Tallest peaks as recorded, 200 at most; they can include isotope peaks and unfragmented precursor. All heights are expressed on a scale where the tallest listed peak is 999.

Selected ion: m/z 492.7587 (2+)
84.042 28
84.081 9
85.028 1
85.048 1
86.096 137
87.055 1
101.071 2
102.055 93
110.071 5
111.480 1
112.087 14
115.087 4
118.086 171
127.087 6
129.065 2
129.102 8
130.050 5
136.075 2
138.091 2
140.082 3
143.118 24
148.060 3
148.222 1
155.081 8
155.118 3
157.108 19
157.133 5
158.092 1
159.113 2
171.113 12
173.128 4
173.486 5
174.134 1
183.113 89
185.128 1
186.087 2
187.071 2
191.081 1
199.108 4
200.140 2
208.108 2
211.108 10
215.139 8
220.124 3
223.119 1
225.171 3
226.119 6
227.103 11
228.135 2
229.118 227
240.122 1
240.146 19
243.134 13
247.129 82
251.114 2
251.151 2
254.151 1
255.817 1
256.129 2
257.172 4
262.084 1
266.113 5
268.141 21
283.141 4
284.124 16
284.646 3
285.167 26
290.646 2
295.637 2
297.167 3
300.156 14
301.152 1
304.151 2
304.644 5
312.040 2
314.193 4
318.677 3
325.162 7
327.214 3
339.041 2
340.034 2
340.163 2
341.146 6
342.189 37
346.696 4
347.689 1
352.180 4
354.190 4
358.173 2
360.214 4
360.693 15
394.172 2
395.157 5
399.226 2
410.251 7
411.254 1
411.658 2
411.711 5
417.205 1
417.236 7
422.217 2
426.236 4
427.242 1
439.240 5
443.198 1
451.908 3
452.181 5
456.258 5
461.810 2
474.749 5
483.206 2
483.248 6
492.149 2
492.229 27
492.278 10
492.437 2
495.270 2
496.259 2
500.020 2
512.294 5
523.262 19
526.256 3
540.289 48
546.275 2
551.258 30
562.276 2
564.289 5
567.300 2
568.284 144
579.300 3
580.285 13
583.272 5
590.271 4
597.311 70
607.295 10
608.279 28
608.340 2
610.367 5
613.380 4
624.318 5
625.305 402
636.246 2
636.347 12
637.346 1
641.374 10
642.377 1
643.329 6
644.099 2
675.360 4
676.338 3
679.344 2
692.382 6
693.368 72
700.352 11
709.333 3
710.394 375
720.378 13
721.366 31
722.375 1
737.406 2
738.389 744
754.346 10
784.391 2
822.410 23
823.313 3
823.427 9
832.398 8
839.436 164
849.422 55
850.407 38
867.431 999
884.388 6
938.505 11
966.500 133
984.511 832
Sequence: RQGPEGLEV
Assignment confidence: almost certain, 99%
Calculated mass: 983.5036 Da; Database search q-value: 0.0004; Measured neutral mass: 983.503 Da
Peak annotations:
* 118.086 = y1
* 247.129 = y2
* 360.214 = y3
* 417.236 = y4
* 546.275 = y5
* 643.329 = y6
* 700.352 = y7
* 285.167 = b2
* 342.189 = b3
* 439.240 = b4
* 220.124 = b4²⁺
* 568.284 = b5
* 284.646 = b5²⁺
* 625.305 = b6
* 738.389 = b7
* 867.431 = b8
* 229.118 = y2-H2O
* 399.226 = y4-H2O
* 268.141 = b2-NH3
* 325.162 = b3-NH3
* 422.217 = b4-NH3
* 551.258 = b5-NH3
* 607.295 = b6-H2O
* 608.279 = b6-NH3
* 304.151 = b6-H2O²⁺
* 304.644 = b6-NH3²⁺
* 720.378 = b7-H2O
* 721.366 = b7-NH3
* 360.693 = b7-H2O²⁺
* 849.422 = b8-H2O
* 850.407 = b8-NH3
* 257.172 = a2
* 314.193 = a3
* 540.289 = a5
* 597.311 = a6
* 710.394 = a7
* 839.436 = a8
* 984.511 = prec
* 127.087 = int. GP-CO
* 143.118 = int. GL-CO
* 155.081 = int. GP
* 158.092 = int. QG-CO
* 171.113 = int. GL
* 186.087 = int. QG
* 187.071 = int. EG
* 199.108 = int. PE-CO
* 215.139 = int. LE-CO
* 227.103 = int. PE
* 243.134 = int. LE
* 266.113 = int. GPE-H2O
* 283.141 = int. QGP
* 284.124 = int. GPE
* 300.156 = int. EGL
* 341.146 = int. GPEG
* 86.096 = immonium L/I
* 101.071 = immonium Q
* 102.055 = immonium E
* 112.087 = immonium R-NH3
* 722.375 = b7-NH3+i

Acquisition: Sampled organism(s): Homo sapiens. Experimental condition: run type: fraction series; strain: SK-N-MC expressing HLA-A*02:01; material: cells; health: Ewing sarcoma; treatment: untreated; extract: HLA class I peptides (bb7.2 immunoprecipitation); fraction: 5. Which protease was used? None; the peptides were measured undigested. Instrument: Orbitrap Fusion.